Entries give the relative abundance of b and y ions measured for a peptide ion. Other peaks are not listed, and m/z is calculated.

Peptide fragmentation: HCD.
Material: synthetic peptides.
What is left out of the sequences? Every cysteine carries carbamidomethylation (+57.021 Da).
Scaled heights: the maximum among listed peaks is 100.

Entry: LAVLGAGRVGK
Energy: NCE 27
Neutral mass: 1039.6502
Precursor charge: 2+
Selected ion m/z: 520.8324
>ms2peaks
147.113 2 "y1"
185.128 49 "b2"
204.134 4 "y2"
284.197 73 "b3"
294.185 1 "y6 2+"
303.203 2 "y3"
322.696 2 "y7 2+"
369.735 1 "b8 2+"
379.238 23 "y8 2+"
397.281 10 "b4"
419.269 1 "b9 2+"
428.772 58 "y9 2+"
447.780 1 "b10 2+"
454.302 3 "b5"
459.304 1 "y4"
464.290 19 "y10 2+"
516.325 15 "y5"
525.340 2 "b6"
582.361 1 "b7"
587.362 14 "y6"
644.384 100 "y7"
738.462 2 "b8"
757.468 48 "y8"
837.531 2 "b9"
856.536 12 "y9"
894.552 1 "b10"
927.573 2 "y10"

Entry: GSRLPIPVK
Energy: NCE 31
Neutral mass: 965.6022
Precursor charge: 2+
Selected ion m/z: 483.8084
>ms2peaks
147.113 38 "y1"
246.181 6 "y2"
256.153 11 "b5 2+"
301.162 5 "b3"
312.695 6 "b6 2+"
343.234 47 "y3"
361.221 49 "b7 2+"
410.756 3 "b8 2+"
414.246 6 "b4"
511.299 6 "b5"
553.371 2 "y5"
624.383 100 "b6"
666.455 1 "y6"
721.436 1 "b7"
820.504 33 "b8"

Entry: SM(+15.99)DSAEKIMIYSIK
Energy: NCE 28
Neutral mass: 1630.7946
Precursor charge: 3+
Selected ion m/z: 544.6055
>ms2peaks
147.113 18 "y1"
235.075 17 "b2"
260.197 5 "y2"
347.229 6 "y3"
350.102 5 "b3"
377.712 2 "y6 2+"
439.700 2 "b8 2+"
498.302 4 "y8 2+"
505.220 2 "b9 2+"
508.171 3 "b5"
510.292 14 "y4"
598.341 4 "y10 2+"
623.376 23 "y5"
637.213 6 "b6"
641.857 26 "y11 2+"
643.294 8 "b11 2+"
699.371 100 "y12 2+"
754.417 31 "y6"
765.308 5 "b7"
772.889 12 "y13 2+"
867.501 14 "y7"
878.392 5 "b8"
995.596 4 "y8"
1009.433 2 "b9"